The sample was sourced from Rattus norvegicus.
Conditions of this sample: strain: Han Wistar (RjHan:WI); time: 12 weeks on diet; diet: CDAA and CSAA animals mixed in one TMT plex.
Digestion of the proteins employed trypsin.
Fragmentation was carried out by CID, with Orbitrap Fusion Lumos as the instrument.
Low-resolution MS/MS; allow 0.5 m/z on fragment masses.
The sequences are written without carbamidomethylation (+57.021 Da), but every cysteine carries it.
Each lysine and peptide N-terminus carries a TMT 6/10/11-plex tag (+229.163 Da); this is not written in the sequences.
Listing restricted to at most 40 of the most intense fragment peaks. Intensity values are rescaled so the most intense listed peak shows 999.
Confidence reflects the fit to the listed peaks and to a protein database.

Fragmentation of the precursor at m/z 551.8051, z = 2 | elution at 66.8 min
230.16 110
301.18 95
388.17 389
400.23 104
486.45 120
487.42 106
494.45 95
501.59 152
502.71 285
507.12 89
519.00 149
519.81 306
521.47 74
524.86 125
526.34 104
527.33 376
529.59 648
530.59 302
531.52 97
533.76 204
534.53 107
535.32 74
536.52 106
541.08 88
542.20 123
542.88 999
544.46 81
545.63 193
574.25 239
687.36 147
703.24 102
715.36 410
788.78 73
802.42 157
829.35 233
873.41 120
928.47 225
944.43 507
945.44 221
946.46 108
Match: AVEGEGGVR
P(correct): 99%
Formula: C43[13C]4H80N13[15N]O16; Protein match: Meckelin (Tmem67, P0C152); Protein positions: 648-656; Species: Rattus norvegicus; Order not fixed by the main ion series: G4-E5
Fragment ions: 301.18 (b1); 388.17 (y4); 400.23 (b2); 542.88 (precursor-18^2); 574.25 (y6); 687.36 (a5); 703.24 (y7); 715.36 (b5); 802.42 (y8); 829.35 (b7); 928.47 (b8)